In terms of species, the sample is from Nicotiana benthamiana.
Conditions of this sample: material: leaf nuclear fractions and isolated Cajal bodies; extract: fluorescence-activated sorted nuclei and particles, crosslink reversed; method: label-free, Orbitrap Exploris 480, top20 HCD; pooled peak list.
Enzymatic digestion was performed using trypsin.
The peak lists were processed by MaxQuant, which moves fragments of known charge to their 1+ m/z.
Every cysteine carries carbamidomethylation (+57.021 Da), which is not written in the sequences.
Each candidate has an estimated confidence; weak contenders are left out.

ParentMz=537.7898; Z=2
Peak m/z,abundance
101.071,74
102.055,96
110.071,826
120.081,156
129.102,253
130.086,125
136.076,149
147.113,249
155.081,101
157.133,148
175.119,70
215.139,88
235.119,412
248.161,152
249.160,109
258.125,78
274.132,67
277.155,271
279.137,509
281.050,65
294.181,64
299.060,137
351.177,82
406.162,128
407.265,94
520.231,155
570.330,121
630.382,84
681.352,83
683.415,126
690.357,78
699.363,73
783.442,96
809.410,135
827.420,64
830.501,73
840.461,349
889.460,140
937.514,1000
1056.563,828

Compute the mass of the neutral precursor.
Result 1073.565 Da; calc: (m/z − 1.00728) × 2.

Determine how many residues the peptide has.
It contains 9 residues.

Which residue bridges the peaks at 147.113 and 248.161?
The spacing comes out at 101.048. That corresponds to threonine (T), residue mass 101.048.

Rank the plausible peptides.
1. HPGFFLQTK (confidence 99%)

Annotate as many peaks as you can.
147.113	y1
248.161	y2
783.442	y6
840.461	y7
937.514	y8
235.119	b2
699.363	b6
827.420	b7
129.102	y1-H2O
130.086	y1-NH3
274.132	b3-H2O
681.352	b6-H2O
809.410	b7-H2O
155.081	PG internal
690.357	PGFFLQ internal
101.071	imm. Q
110.071	imm. H
120.081	imm. F

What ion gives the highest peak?
Peak at m/z 937.514, assigned y8: the last 8 residues (PGFFLQTK), charge 1+.

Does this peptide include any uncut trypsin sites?
The peptide contains none.

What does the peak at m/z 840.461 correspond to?
The ion y7 accounts for m/z 840.461: the last 7 residues (GFFLQTK), charge 1+.